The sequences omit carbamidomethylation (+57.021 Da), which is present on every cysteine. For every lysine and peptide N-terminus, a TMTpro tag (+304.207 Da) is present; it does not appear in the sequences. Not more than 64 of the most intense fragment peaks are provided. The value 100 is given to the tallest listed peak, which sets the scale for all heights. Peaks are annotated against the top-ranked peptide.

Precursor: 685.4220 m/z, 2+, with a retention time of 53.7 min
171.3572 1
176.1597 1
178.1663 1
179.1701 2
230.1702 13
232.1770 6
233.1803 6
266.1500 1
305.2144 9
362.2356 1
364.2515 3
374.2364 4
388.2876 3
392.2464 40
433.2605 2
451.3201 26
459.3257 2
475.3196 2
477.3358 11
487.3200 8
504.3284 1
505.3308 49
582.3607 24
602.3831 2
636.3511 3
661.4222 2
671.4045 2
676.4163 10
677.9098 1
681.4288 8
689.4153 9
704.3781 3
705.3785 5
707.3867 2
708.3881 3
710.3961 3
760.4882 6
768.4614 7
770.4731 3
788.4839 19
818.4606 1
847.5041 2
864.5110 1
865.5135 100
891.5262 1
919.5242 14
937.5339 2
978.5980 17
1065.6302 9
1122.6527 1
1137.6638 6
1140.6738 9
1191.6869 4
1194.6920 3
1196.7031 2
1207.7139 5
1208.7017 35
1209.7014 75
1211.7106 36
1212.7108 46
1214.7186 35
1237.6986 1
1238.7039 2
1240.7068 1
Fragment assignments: 305.2144 tag ion; 364.2515 a1; 392.2464 b1; 433.2605 y5^2; 451.3201 y1; 477.3358 a2; 487.3200 b2-18; 505.3308 b2; 582.3607 y2; 602.3831 b3; 661.4222 a4; 671.4045 b4-18; 676.4163 prec-18^2; 681.4288 y3; 689.4153 b4; 760.4882 a5; 768.4614 y4; 770.4731 b5-18; 788.4839 b5; 847.5041 y5-18; 865.5135 y5; 891.5262 a6; 919.5242 b6; 978.5980 y6
Putative IDs:
* SLPSVMK (confidence 99%)
Mods: only the fixed ones
Molecular formula: C49[13C]14H110N10[15N]4O16S
Theoretical neutral mass: 1368.8296 Da
Error: -0.1 ppm
Backbone bonds with an ion: 6 of 6
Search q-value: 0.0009
Protein: Mpv17-like protein 2 (Mpv17l2, Q8VIK2)
Stretches of unproven order: none

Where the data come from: Organism(s): Mus musculus. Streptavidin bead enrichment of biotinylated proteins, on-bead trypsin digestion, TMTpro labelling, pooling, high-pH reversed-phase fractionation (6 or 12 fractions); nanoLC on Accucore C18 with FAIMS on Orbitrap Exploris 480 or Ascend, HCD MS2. Sample details: extract: streptavidin-enriched biotinylated proteins; fraction: fraction 9. Digestion: trypsin. For these spectra the fragmentation method was HCD.